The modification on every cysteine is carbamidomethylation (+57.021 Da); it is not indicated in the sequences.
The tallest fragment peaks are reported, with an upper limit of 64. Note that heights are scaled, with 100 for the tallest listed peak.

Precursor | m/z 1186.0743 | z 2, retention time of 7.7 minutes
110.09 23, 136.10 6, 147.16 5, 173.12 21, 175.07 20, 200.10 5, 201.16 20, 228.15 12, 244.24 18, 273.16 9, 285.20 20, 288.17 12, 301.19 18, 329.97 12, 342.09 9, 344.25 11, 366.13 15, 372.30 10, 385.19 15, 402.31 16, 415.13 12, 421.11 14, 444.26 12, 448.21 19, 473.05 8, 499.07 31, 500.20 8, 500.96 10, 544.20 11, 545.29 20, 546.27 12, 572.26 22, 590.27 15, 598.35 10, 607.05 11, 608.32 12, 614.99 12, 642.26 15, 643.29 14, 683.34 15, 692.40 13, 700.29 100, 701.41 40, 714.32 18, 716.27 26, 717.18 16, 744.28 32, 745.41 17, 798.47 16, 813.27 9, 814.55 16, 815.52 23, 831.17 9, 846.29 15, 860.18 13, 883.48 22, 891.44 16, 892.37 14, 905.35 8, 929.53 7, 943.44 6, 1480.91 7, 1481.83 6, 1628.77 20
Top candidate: SLENYHFVDEHGKDQGINIR, 0.99
Modifications: none; Elemental formula: C103H155N31O34; Matched intensity: 51%; Bonds covered: 13 of 19; Measured neutral mass: 2370.134 Da
Annotated peaks:
110.09 23 imm H, 136.10 6 imm Y, 147.16 5 none, 173.12 21 a2, 175.07 20 y1, 200.10 5 none, 201.16 20 b2, 228.15 12 none, 244.24 18 none, 273.16 9 none, 285.20 20 none, 288.17 12 y2, 301.19 18 none, 329.97 12 b3, 342.09 9 none, 344.25 11 none, 366.13 15 none, 372.30 10 none, 385.19 15 y3-NH3, 402.31 16 y3, 415.13 12 none, 421.11 14 none, 444.26 12 b4, 448.21 19 none, 473.05 8 none, 499.07 31 none, 500.20 8 none, 500.96 10 none, 544.20 11 none, 545.29 20 none, 546.27 12 none, 572.26 22 y5, 590.27 15 b5-NH3, 598.35 10 none, 607.05 11 b5, 608.32 12 none, 614.99 12 none, 642.26 15 none, 643.29 14 none, 683.34 15 y6-NH3, 692.40 13 none, 700.29 100 y6, 701.41 40 y6 isotope, 714.32 18 none, 716.27 26 a6, 717.18 16 none, 744.28 32 b6, 745.41 17 b6 isotope, 798.47 16 y7-NH3, 813.27 9 none, 814.55 16 y14++, 815.52 23 y7, 831.17 9 none, 846.29 15 none, 860.18 13 none, 883.48 22 none, 891.44 16 b7, 892.37 14 none, 905.35 8 none, 929.53 7 none, 943.44 6 y8, 1480.91 7 y13, 1481.83 6 y13 isotope, 1628.77 20 none

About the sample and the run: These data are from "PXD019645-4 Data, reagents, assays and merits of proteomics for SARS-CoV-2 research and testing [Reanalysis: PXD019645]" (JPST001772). Enzyme used for proteolysis: trypsin. Instrument used: Orbitrap Fusion Lumos. Fragment m/z values are accurate only to about 0.5.